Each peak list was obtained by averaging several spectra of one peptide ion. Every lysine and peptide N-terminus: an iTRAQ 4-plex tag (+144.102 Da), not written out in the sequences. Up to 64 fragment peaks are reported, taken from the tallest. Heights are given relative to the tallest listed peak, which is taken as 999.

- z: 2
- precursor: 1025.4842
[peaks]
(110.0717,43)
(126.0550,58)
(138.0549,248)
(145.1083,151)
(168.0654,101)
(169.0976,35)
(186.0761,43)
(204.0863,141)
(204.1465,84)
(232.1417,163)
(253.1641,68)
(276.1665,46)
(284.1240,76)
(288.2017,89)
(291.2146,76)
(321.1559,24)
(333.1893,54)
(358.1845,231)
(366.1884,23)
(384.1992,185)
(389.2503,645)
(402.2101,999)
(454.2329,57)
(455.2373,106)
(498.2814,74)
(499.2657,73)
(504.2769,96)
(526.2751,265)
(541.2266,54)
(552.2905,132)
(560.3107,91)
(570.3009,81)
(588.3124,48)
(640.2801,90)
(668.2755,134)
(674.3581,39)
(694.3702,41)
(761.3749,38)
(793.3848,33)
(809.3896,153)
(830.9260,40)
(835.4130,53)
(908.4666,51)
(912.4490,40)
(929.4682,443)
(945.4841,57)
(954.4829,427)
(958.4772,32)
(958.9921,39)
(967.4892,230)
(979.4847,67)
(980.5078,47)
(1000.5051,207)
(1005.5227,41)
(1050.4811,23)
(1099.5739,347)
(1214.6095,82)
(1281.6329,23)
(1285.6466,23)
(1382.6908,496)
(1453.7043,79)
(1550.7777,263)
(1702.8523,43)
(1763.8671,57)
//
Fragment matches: {"y2+ +RT": 276.1665, "y3+ +L": 389.2503, "y4+ +D": 504.2769, "y6+ +QE": 761.3749, "y8+ +PA": 929.4682, "y9+ +A": 1000.5051, "y10+ +V": 1099.5739, "y11+ +D": 1214.6095, "y12+ +A": 1285.6466, "y13+ +P": 1382.6908, "y15+ +PA": 1550.7777, "b1+ +S": 232.1417, "b2+ +T": 333.1893, "b5+ +S(+79.97)PA": 668.2755, "y8-NH3+": 912.4490, "b3-H3PO4+": 402.2101, "b4-H3PO4+": 499.2657, "b5-H3PO4+": 570.3009, "a1+": 204.1465, "a5+": 640.2801, "PA internal": 169.0976, "PAD internal": 284.1240, "PADVA internal": 454.2329, "PAQED internal": 541.2266, "whole tag": 145.1083}
Top candidate: STS(+79.97)PAPADVAPAQEDLRT
Confidence: 99%
Modified residues: phosphorylation on S3 | Explained intensity: 57% | Protein: Ras GTPase-activating protein-binding protein 1 (G3bp1, P97855) | Residues the ladder does not order: P4-A5, P11-A12, Q13-E14, R17-T18

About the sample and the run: The sample comes from Mus musculus. Fragmentation technique: HCD.